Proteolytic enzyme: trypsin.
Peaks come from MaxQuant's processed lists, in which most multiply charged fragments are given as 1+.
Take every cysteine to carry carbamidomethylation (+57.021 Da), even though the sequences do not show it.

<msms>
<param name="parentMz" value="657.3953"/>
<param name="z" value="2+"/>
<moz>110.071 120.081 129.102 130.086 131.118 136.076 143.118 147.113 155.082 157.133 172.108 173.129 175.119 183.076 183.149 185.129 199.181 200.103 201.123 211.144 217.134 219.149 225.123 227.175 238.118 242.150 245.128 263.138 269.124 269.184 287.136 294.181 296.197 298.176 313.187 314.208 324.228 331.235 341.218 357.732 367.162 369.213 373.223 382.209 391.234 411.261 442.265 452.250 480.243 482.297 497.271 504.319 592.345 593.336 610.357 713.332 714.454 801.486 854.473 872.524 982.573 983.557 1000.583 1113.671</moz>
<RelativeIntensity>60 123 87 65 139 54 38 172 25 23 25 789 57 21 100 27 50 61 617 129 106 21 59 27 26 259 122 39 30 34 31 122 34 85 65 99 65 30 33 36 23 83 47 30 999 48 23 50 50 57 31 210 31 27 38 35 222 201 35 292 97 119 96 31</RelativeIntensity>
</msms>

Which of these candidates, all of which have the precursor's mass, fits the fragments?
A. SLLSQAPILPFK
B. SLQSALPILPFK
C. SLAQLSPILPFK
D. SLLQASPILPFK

D.

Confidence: 99%
Fragment assignments:
147.113	y1+
294.181	y2+
391.234	y3+
504.319	y4+
714.454	y6+
357.732	y6++
801.486	y7+
872.524	y8+
1000.583	y9+
1113.671	y10+
201.123	b2+
314.208	b3+
442.265	b4+
129.102	y1-H2O+
130.086	y1-NH3+
373.223	y3-H2O+
982.573	y9-H2O+
983.557	y9-NH3+
296.197	b3-H2O+
173.129	a2+
172.108	internal QA-CO
183.149	internal PI-CO
199.181	internal LL-CO
200.103	internal QA
211.144	internal PI
217.134	internal PF-CO
227.175	internal LL
242.150	internal LQ
245.128	internal PF
269.124	internal QAS-H2O
287.136	internal QAS
298.176	internal SPI
313.187	internal LQA
324.228	internal PIL
369.213	internal ASPI
411.261	internal SPIL
120.081	imm F